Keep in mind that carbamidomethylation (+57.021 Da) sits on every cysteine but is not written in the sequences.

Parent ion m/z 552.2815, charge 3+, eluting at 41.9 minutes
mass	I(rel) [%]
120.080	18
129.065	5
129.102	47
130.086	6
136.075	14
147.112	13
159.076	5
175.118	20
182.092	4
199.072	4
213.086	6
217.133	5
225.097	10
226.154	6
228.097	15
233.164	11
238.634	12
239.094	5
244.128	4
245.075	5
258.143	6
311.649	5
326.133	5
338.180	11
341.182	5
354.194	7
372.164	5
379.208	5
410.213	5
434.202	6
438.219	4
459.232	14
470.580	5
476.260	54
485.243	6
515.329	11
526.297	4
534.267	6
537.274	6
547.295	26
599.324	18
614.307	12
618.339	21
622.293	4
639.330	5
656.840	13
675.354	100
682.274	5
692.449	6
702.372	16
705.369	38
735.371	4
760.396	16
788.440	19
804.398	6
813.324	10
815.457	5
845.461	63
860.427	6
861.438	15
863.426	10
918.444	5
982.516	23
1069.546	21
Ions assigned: 175.118 [y1], 379.208 [y3], 476.260 [y4], 238.634 [y4 2+], 547.295 [y5], 618.339 [y6], 675.354 [y7], 338.180 [y7 2+], 788.440 [y8], 845.461 [y9], 982.516 [y10], 1069.546 [y11], 599.324 [y12 2+], 656.840 [y13 2+], 705.369 [y14 2+], 470.580 [y14 3+], 434.202 [b9 2+], 459.232 [y4-NH3], 228.097 [b3-H2O], 129.065 [int(GA)], 213.086 [int(PD)], 225.097 [int(SH)], 244.128 [int(DK)], 341.182 [int(PDK)], 410.213 [int(KSHG)], 622.293 [int(PDKSHG)], 120.080 [imm F]
Call: GSTPDKSHGLGAAPFGR [firm, 99%]
Modifications: none
Molecular formula: C71H111N23O23
Theoretical neutral mass: 1653.8223 Da
Share of listed intensity explained: 64%
Bonds covered: 13 of 16
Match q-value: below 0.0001

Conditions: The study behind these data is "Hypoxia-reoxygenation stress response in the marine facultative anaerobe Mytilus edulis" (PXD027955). Origin (species): Mytilus edulis. Sample conditions: material: digestive gland mitochondria; extract: phosphoprotein enrichment; treatment: hypoxia-reoxygenation (10 min anoxia, 15 min reoxygenation). Protease used: trypsin. The mass spectrometer used for acquisition was Q Exactive.